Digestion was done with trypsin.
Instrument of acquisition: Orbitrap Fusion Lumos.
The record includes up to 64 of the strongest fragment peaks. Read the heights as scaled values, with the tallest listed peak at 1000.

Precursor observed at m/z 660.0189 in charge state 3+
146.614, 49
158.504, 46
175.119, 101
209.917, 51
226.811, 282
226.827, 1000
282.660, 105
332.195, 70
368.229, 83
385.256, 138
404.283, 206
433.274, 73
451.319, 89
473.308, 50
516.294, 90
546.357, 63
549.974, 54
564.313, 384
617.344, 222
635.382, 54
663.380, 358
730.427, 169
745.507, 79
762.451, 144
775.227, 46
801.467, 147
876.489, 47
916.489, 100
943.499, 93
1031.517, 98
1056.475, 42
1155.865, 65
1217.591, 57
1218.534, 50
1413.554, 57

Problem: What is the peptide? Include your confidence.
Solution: [+304.2071]-VC[+57.0215]VVNADDALTMPIR 99%

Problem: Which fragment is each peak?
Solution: y1 (175.119), y3-NH3 (368.229), y3 (385.256), b1 (404.283), y4 (516.294), b2 (564.313), y5 (617.344), a3 (635.382), b3 (663.380), y6 (730.427), b4 (762.451), y7 (801.467), b5 (876.489), y8 (916.489), y9 (1031.517)

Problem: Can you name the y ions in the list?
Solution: y1, y3, y4, y5, y6, y7, y8 and y9.

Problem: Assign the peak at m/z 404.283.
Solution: m/z 404.283 is identified as b1, representing the first residue (V), charge 1+.

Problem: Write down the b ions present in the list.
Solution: b1, b2, b3, b4 and b5.

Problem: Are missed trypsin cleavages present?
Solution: It has none.